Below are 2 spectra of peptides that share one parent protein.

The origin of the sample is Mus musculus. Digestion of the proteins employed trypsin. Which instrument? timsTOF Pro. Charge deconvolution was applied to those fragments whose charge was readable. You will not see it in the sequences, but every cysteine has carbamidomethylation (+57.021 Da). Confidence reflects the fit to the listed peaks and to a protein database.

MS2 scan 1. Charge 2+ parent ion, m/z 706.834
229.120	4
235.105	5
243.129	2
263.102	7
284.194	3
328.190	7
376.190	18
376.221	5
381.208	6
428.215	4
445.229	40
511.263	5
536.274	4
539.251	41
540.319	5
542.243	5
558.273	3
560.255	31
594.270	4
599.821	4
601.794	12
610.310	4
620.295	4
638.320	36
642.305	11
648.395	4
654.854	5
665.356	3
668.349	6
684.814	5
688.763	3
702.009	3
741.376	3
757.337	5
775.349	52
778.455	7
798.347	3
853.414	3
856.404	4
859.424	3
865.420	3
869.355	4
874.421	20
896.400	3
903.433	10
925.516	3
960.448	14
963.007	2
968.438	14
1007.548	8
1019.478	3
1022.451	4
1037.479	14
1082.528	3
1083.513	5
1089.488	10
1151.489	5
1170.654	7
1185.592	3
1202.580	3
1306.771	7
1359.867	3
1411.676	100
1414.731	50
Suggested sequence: DFIYVSQDPK[hydroxyisobutyryl]D (confidence 90%)
Assigned peaks:
775.349,y6
539.251,b4
445.229,y3
638.320,b5
560.255,y4
874.421,y7
376.190,b3
1037.479,y8
968.438,b8
263.102,b2
757.337,y6-18
376.221,int. IYV
235.105,a2
542.243,y4-18
856.404,y7-18
1019.478,y8-18
853.414,b7

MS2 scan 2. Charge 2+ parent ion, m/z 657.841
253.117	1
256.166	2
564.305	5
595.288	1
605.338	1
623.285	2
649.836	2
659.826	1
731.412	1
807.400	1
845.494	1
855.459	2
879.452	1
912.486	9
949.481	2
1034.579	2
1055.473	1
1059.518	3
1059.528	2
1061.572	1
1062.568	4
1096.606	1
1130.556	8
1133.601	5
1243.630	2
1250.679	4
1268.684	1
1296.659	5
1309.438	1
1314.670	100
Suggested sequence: ALAM[Oxidation]GYKPK[hydroxyisobutyryl]AY (confidence 90%)
Assigned peaks:
1314.670,parent
912.486,y7
1130.556,y9
1133.601,b10
564.305,y4
1062.568,b9
1059.518,y8
1243.630,y10
256.166,b3
855.459,y6
623.285,b6
253.117,y2
595.288,a6

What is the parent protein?
Trifunctional enzyme subunit beta, mitochondrial (Hadhb, Q99JY0).

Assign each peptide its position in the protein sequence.
ALAMGYKPKAY (327-337), DFIYVSQDPKD (340-350).

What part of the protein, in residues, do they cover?
22 of 475 residues covered (5%).